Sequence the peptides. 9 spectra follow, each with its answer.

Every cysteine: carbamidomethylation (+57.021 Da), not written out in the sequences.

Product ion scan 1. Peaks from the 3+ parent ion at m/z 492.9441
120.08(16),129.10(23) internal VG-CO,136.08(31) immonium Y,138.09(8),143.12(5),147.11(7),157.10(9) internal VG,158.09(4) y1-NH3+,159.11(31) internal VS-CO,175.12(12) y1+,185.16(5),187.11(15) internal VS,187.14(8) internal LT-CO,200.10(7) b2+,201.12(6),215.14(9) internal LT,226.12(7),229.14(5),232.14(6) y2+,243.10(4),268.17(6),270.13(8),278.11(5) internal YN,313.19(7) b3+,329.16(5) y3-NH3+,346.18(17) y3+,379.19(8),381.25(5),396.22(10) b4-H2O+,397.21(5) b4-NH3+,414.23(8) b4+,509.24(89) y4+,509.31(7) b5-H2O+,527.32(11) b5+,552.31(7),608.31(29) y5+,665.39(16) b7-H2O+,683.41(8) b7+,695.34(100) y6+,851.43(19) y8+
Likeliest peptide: QALTLVGVSVYNGR
Certainty: confident
Elemental formula: C65H109N19O20
Calculated mass: 1475.8096 Da

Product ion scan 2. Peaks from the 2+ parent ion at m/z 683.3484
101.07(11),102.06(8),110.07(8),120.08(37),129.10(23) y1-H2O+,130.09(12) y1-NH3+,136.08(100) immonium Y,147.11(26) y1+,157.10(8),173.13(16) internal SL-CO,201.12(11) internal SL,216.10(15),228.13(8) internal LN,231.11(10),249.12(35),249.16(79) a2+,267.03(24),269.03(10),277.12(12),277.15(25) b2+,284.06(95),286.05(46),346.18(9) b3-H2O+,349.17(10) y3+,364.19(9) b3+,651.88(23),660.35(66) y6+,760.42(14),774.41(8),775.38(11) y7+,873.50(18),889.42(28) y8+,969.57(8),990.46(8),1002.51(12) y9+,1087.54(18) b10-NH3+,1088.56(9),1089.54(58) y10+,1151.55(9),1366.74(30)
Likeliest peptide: LYSLNDPTLSDK
Certainty: confident
Elemental formula: C60H96N14O22
Calculated mass: 1364.6824 Da

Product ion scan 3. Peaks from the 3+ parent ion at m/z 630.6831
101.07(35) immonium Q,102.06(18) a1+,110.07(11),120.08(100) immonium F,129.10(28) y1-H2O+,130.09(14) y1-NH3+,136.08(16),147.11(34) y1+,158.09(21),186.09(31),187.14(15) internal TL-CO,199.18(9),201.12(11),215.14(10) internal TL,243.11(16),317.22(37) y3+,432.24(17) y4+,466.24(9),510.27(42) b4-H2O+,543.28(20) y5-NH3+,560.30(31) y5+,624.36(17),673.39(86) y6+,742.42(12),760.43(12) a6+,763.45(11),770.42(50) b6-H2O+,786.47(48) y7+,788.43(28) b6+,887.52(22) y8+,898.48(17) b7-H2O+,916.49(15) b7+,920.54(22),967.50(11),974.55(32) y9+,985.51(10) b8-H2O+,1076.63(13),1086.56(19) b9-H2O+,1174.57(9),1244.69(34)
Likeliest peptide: EELRLFQSTLLQDGLK
Certainty: confident
Elemental formula: C84H140N22O27
Calculated mass: 1889.0258 Da

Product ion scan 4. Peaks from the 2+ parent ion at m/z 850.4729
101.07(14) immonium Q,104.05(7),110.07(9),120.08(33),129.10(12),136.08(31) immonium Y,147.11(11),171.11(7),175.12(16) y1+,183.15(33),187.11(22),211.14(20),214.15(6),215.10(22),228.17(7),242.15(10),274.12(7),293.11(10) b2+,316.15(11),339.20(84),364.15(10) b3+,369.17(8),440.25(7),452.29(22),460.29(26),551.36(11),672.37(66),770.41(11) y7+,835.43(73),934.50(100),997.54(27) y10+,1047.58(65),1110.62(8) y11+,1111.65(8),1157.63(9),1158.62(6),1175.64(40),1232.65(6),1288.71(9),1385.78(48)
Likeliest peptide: YEALLLGGLPQEGLAR
Certainty: fairly confident
Elemental formula: C77H126N20O23
Calculated mass: 1698.9305 Da

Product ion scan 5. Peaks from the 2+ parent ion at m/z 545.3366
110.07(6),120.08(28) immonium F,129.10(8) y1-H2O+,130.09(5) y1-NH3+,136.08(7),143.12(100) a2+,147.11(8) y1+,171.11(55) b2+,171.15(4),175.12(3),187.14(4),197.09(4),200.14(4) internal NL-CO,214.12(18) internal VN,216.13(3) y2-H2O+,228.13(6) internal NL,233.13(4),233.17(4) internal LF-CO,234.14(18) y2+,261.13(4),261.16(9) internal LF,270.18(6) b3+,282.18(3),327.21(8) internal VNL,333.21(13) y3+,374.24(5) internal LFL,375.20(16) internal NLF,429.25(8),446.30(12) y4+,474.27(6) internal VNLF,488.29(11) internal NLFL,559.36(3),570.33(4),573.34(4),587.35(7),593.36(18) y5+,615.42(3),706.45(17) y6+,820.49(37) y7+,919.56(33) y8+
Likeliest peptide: AVVNLFLVSK
Certainty: confident
Elemental formula: C52H88N12O13
Calculated mass: 1088.6594 Da

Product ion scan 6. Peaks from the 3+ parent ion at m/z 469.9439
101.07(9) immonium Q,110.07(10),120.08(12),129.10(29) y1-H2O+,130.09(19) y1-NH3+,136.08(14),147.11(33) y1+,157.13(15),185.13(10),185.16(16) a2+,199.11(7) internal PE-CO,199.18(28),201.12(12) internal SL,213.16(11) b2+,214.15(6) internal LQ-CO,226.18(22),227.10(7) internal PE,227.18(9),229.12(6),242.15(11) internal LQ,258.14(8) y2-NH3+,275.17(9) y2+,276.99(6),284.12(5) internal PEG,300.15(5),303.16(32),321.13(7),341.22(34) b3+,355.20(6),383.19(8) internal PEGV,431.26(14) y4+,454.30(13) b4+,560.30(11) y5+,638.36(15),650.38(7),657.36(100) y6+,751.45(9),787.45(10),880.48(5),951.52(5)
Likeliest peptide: VLQLPSLPEGVQK
Certainty: confident
Elemental formula: C64H110N16O19
Calculated mass: 1406.8133 Da

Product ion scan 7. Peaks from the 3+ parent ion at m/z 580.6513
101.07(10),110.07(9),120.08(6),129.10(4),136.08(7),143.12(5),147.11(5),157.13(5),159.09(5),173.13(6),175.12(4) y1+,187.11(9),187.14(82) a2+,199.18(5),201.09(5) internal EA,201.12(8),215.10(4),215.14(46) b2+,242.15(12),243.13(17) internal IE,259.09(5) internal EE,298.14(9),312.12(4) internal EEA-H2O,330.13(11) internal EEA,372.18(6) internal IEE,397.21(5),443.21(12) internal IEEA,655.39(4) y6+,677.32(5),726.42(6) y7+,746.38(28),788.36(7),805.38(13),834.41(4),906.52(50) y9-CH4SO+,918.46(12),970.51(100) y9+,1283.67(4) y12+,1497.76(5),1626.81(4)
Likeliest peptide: TIIEEAIPM(ox)ATGPKPR
Certainty: fairly confident
Elemental formula: C76H130N20O24S
Calculated mass: 1738.9288 Da

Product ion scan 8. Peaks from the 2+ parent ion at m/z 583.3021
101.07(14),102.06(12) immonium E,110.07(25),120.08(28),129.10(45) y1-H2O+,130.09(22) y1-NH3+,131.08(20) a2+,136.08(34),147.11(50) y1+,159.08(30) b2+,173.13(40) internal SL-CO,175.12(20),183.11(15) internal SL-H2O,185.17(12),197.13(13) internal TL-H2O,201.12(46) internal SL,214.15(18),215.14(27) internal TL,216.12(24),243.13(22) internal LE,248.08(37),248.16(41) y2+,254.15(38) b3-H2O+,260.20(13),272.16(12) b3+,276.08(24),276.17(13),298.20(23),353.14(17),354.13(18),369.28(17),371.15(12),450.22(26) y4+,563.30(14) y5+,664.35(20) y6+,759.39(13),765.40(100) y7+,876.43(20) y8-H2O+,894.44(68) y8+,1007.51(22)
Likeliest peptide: ASLETTLSDTK
Certainty: confident
Elemental formula: C48H84N12O21
Calculated mass: 1164.5874 Da

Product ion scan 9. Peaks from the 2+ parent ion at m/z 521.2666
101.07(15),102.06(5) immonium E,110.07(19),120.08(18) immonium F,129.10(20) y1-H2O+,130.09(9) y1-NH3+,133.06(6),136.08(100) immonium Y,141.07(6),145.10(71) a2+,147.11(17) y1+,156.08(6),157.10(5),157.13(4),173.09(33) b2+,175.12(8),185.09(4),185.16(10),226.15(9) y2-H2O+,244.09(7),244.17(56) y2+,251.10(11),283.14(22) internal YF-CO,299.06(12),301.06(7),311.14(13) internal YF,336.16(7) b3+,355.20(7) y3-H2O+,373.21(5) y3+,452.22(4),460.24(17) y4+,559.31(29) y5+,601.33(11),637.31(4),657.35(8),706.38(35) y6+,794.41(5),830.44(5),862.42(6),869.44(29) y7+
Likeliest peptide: TAYFVSEPK
Certainty: confident
Elemental formula: C49H72N10O15
Calculated mass: 1040.5179 Da

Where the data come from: The sample is from Danio rerio. Enzymatic digestion was performed using trypsin. Data were collected on Q Exactive. Fragment peaks have been charge-reduced to 1+ wherever their charge could be determined.